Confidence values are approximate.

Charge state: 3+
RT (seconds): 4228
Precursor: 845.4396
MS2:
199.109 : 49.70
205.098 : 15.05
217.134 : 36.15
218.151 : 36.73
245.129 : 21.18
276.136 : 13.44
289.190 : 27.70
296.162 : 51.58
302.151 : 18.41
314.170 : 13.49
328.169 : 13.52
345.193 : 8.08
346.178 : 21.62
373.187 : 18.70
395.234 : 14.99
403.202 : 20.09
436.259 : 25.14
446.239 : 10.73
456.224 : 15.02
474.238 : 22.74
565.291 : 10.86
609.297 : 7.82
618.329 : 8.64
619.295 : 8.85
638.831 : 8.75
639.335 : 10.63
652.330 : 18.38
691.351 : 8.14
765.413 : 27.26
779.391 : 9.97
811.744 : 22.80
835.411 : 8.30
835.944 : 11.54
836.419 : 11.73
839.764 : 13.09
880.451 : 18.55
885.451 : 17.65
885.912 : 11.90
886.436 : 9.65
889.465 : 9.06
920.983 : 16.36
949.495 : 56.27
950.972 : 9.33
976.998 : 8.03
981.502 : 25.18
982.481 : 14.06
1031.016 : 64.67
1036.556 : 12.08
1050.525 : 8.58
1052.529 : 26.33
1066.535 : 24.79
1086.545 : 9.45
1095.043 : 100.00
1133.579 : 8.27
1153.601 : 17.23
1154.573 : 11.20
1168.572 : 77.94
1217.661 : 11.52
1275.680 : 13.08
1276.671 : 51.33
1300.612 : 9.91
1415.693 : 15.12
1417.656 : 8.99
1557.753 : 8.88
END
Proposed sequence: TPFGAYGGLLK(+14.02)DFTATDLSEFAAK
Est. probability: 85%
Lower-ranked matches: another sequence or form, 15%
Precursor mass error: +9.0 ppm
Share of listed intensity explained: 72%
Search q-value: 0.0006
Protein's organism: Homo sapiens
Residues whose order the peaks leave open: T1-P2, G8-L9, D12-F13, A23-K24
Labelled peaks: y(21)++ (1095.043), y(22)++ (1168.572), y(19)++ (1031.016), y(18)++ (949.495), b(2) (199.109), y(2) (218.151), internal PF-CO (217.134), y(3) (289.190), y(7) (765.413), y(10) (1052.529), y(9) (981.502), y(4) (436.259), y(20)++ (1066.535), b(5) (474.238), b(3) (346.178), internal PF (245.129), b(4) (403.202), internal PFGA (373.187), y(8) (880.451), internal PFG (302.151), y(6) (652.330), b(17)++ (885.451), y(17)++ (920.983), y(13) (1415.693), internal FG (205.098), b(5)-H2O (456.224), b(3)-H2O (328.169), internal FGA (276.136), precursor-NH3+++ (839.764), y(15)++ (835.944), y(5) (565.291), a(5) (446.239), y(14)++ (779.391), y(21)-NH3++ (1086.545), y(14) (1557.753), b(6)-H2O (619.295), b(13)++ (691.351), b(19)-NH3++ (976.998)

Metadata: Sample from Homo sapiens. The sample: material: kidney biopsy, formalin-fixed paraffin-embedded; clinical group: focal segmental glomerulosclerosis (children). The protein sample was treated with trypsin for digestion. Which instrument and fragmentation? Q Exactive HF and HCD.